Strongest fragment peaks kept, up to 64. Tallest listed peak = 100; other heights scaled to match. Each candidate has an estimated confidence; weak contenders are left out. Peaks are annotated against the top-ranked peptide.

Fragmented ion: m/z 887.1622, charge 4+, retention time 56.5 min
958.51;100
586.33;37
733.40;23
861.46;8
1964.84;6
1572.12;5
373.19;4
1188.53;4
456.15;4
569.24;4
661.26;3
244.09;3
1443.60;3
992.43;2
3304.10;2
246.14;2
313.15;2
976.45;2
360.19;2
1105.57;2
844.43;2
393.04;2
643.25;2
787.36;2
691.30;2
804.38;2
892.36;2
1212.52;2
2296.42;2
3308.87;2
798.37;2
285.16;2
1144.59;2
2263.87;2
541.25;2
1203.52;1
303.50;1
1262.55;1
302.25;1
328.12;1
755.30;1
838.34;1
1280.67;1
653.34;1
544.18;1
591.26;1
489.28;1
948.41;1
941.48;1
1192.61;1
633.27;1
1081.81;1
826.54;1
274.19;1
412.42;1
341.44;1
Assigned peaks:
958.51	y8
586.33	y5
733.40	y6
861.46	y7
1964.84	b17-H2O
373.19	internal FPQ
456.15	b3
569.24	b4
313.15	internal PSQ
1105.57	y9
844.43	y7-NH3
691.30	b6-CH4SO
892.36	b7
285.16	y5-NH3++
541.25	a4
1262.55	b11-H2O
755.30	b6
489.28	y4
948.41	b16++
941.48	y8-NH3
1192.61	y10
274.19	y2
Rank 1: (+42.01)-M(+15.99)EHIGEHSTSIYHDTVSIGGGSSFPQFPSQVR (fairly confident, 90%)
Precursor mass error: -3.4 ppm
Intensity explained: 77%
Cleavages seen: 13 of 31
Protein: Sorting nexin (A0A5K4E8I5)
Taxon: Schistosoma mansoni
Residues the ladder does not order: M1-H3, G5-E6, S8-V16, S17-S22, S29-Q30, V31-R32

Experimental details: The sample was obtained from Schistosoma mansoni. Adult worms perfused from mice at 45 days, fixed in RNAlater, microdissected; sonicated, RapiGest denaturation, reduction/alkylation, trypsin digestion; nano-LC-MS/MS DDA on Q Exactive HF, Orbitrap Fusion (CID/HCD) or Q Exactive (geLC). Sample conditions: material: esophageal fragment; time: adult, 45 days after mouse infection. The proteins underwent trypsin digestion.